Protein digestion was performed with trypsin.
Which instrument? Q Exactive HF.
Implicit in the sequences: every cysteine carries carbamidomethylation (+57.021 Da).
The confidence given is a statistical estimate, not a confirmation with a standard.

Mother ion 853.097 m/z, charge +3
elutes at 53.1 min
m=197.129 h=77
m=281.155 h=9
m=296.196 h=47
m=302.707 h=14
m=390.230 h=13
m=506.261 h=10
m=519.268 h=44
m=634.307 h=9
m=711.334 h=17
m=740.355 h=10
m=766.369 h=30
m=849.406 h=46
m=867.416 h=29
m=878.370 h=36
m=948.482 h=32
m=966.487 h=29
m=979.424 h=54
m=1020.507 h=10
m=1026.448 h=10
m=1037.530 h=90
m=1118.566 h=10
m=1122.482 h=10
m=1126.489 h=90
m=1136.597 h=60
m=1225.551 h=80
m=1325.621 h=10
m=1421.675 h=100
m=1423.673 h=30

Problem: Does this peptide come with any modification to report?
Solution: Modifications to report: none.

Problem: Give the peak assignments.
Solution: 390.230 [y4] | 519.268 [y5] | 634.307 [y6] | 878.370 [y8] | 979.424 [y9] | 1126.489 [y10] | 1225.551 [y11] | 1421.675 [y13] | 711.334 [y13 2+] | 766.369 [b7] | 867.416 [b8] | 966.487 [b9] | 1037.530 [b10] | 1136.597 [b11] | 849.406 [b8-H2O] | 948.482 [b9-H2O] | 1118.566 [b11-H2O] | 197.129 [VP internal] | 296.196 [VPV internal]

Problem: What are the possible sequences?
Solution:
#1 IGEHETVTVAVPVVFTDEDESGVK [99%]

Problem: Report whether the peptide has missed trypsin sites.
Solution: None.

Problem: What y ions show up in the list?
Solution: y4, y5, y6, y8, y9, y10, y11 and y13.

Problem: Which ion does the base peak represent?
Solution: Ion: y13. m/z: 1421.675. Corresponds to the last 13 residues (PVVFTDEDESGVK), charge 1+.

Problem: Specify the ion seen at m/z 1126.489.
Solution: The signal at m/z 1126.489 is annotated y10: the last 10 residues (FTDEDESGVK), charge 1+.